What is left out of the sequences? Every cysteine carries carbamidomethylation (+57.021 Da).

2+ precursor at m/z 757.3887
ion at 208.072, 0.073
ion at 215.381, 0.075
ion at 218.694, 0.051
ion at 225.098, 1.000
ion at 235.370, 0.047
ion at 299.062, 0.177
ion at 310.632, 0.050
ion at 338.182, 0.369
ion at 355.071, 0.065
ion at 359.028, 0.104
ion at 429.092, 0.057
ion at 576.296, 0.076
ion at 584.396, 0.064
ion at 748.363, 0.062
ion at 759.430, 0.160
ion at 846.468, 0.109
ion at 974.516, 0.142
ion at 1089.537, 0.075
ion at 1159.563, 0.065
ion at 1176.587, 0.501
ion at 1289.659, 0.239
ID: SHISDQSPLSSK(+72.02)R
Est. probability: 0.55
Also possible: none of these, 0.45
Peaks accounted for:
ion at 208.072, 0.073 (none)
ion at 215.381, 0.075 (none)
ion at 218.694, 0.051 (none)
ion at 225.098, 1.000 (b2)
ion at 235.370, 0.047 (none)
ion at 299.062, 0.177 (none)
ion at 310.632, 0.050 (none)
ion at 338.182, 0.369 (b3)
ion at 355.071, 0.065 (none)
ion at 359.028, 0.104 (none)
ion at 429.092, 0.057 (none)
ion at 576.296, 0.076 (none)
ion at 584.396, 0.064 (none)
ion at 748.363, 0.062 (none)
ion at 759.430, 0.160 (y6)
ion at 846.468, 0.109 (y7)
ion at 974.516, 0.142 (y8)
ion at 1089.537, 0.075 (y9)
ion at 1159.563, 0.065 (y10-NH3)
ion at 1176.587, 0.501 (y10)
ion at 1289.659, 0.239 (y11)

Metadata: Source organism: Homo sapiens. The study asks whether the sirtuins SIRT1 and SIRT3 remove lysine lactylation (Kla) and which proteins they target. Proteins from wild-type, SIRT1 knockout and SIRT3 knockout HepG2 cells were digested, and lactylated or acetylated peptides were enriched with pan-specific antibodies and quantified. Sample details: strain: HepG2; material: cells; health: hepatoblastoma; genotype: SIRT1 knockout; extract: lysine lactylation peptide enrichment (pan anti-Kla). Proteins were subjected to digestion with trypsin. The instrument in this experiment was Q Exactive HF; ions were fragmented by HCD.